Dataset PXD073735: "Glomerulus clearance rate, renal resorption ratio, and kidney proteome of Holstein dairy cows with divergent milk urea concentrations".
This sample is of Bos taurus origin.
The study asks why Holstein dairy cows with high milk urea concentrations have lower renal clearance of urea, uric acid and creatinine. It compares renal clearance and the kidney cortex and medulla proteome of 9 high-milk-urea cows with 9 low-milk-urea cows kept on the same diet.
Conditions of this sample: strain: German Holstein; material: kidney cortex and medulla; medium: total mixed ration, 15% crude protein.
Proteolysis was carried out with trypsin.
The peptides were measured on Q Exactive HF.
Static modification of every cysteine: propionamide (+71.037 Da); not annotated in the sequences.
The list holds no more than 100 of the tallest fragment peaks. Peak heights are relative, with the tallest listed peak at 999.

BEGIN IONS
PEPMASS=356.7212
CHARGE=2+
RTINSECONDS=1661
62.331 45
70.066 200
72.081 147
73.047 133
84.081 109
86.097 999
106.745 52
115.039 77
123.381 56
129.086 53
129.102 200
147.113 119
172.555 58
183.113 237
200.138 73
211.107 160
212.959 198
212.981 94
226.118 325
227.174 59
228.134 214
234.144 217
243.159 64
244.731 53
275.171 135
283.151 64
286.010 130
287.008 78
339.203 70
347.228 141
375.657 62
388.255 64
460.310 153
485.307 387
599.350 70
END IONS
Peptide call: LNPLGAK
Certainty: 99%
Molecular formula: C32H57N9O9
Calculated monoisotopic mass: 711.4279 Da
Error: -0.1 ppm
Matched intensity: 54%
Bonds covered: 5 of 6
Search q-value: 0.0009
Neutral mass: 711.428 Da
Order not shown by the fragments: G5-A6
Peak labels: y1 +K (147.113), y3 +GA (275.171), y4 +L (388.255), y5 +P (485.307), y5++ (243.159), y6 +N (599.350), b2 +LN (228.134), y1-H2O (129.102), b2-NH3 (211.107), a2 (200.138), int PLGA (339.203), immonium P (70.066), immonium K-NH3 (84.081), immonium L/I (86.097)